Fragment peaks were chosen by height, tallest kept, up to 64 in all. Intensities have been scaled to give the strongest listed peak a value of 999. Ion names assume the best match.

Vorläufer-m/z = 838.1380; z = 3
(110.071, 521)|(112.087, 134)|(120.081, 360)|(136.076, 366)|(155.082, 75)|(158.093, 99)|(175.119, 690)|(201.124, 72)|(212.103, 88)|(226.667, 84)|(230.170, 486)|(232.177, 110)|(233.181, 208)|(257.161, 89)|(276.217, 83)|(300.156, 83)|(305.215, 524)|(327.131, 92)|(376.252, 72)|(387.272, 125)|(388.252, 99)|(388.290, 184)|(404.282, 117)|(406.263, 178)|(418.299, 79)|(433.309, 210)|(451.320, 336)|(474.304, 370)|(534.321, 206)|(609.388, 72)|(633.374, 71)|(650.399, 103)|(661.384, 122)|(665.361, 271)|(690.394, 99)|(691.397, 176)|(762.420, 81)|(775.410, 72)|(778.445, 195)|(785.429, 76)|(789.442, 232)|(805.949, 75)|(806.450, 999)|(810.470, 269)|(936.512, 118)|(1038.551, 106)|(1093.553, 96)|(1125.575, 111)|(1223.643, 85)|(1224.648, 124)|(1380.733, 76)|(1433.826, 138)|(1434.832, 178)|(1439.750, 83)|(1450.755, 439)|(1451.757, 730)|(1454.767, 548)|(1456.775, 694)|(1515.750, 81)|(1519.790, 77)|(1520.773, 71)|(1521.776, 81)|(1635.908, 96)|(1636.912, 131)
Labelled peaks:
  112.087 R-NH3 immonium
  158.093 y1-NH3
  175.119 y1
  305.215 cleaved tag
  406.263 b1
  474.304 y4
  534.321 b2
  665.361 b3
  775.410 y6
  778.445 b4
  1635.908 y11
  1636.912 y11 isotope
Rank 1: [+304.2071]-TQMLVTTPEK[+304.2071]WDVVTR (0.99)
Modified residues: a TMTpro tag on the N-terminus and a TMTpro tag on K10
Molecular formula: C100[13C]14H188N24[15N]4O32S
Matched intensity: 23%
Bond coverage: 8 of 15
Protein: Activating signal cointegrator 1 complex subunit 3 (ASCC3, Q8N3C0)
Taxon: Homo sapiens
Order not shown by the fragments: T6-K10, W11-D12, V13-T15

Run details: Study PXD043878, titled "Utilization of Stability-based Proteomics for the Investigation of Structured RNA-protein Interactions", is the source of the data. Organism of origin: Homo sapiens. LNCaP nuclear lysates treated with RNA ligands; SPROX, TPP or triple helix pulldown; iFASP digestion, TMT 16-plex labelling, offline C18 cleanup; LC-MS/MS on Orbitrap Exploris 480. Recorded for this sample: strain: LNCaP; material: nuclear lysate. For digestion, trypsin was used. Run on Orbitrap Exploris 480, fragmented with HCD.